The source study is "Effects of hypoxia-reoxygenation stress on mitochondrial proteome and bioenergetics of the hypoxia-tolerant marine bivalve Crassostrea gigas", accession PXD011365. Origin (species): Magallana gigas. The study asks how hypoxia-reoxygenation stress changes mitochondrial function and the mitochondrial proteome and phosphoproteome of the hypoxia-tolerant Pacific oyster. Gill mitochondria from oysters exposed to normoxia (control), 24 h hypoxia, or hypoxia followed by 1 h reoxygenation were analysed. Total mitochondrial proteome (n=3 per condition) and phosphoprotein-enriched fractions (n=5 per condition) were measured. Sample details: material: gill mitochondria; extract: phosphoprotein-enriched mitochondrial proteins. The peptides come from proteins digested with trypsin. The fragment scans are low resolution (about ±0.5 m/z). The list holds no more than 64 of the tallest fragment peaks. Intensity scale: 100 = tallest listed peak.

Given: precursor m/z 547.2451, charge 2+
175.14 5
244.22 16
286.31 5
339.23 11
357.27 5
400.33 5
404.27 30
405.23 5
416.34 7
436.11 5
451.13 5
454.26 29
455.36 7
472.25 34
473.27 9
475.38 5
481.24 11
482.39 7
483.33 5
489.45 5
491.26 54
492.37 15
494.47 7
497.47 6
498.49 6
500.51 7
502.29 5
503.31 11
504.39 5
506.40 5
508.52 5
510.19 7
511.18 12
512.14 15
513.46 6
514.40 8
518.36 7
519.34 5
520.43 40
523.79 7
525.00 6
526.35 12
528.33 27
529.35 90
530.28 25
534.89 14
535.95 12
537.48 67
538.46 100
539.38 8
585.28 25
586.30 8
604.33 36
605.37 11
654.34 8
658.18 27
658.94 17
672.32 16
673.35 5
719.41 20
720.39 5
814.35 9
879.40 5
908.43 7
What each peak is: y_2 244.22, y_3 404.27, y_4 491.26, y_5 604.33, y_6 719.41, y_8++ 454.26, b_4-H2O 357.27, b_5-H2O 472.25, b_6-H2O 585.28, b_7-H2O 672.32, precursor-H2O++ 538.46, y_3 iso1 405.23, y_4 iso1 492.37, y_5 iso1 605.37, b_7-H2O iso1 673.35, y_6 iso1 720.39
Possible peptides:
1. EGSTDLSC(cam)PK, probability 99%
Chemical formula: C43H72N12O19S | Precursor error: -0.1 ppm | Bond coverage: 6 of 9 | Protein: Uncharacterized protein (CGI_10025092, K1R199) | Residues whose order the peaks leave open: E1-G2, S3-T4, P9-K10